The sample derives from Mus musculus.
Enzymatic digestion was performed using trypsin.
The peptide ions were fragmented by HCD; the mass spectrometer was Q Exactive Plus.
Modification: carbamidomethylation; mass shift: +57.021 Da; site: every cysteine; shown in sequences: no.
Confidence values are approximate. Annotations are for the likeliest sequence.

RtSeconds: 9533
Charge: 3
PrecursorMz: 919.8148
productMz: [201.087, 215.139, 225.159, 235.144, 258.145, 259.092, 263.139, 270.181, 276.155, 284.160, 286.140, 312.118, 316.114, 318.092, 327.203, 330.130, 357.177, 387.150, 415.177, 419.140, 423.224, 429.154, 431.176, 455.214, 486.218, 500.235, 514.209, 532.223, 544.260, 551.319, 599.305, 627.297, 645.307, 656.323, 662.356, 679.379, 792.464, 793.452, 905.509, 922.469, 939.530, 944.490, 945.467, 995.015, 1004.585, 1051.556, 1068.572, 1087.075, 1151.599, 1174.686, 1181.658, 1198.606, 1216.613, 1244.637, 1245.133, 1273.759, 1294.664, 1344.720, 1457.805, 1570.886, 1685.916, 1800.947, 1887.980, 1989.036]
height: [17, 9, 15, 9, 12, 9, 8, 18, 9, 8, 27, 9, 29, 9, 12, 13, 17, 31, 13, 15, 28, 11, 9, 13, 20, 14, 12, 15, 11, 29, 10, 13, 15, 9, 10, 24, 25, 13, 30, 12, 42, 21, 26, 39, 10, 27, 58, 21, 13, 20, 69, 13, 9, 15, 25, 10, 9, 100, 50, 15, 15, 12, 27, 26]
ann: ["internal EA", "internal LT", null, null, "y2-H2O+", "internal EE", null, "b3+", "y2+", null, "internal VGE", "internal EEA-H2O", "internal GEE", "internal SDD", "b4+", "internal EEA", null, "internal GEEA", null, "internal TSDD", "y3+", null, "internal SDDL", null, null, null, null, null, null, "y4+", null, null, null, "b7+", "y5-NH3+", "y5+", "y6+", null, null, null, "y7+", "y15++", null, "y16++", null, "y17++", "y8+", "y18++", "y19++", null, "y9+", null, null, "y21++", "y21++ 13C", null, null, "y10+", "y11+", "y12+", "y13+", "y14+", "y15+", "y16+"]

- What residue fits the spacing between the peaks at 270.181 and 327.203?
  Taking the difference yields 57.022, in agreement with glycine (G), residue mass 57.021.

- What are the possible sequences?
  AVVGEEALTSDDLLYLEFLQKFEK
Conf.: secure

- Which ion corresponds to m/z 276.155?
  The annotation at m/z 276.155 is y2+, which stands for the last 2 residues (EK), charge 1+.

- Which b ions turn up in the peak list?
  b3, b4 and b7.

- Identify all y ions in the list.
  y2, y3, y4, y5, y6, y7, y8, y9, y10, y11, y12, y13, y14, y15, y16, y17, y18, y19 and y21.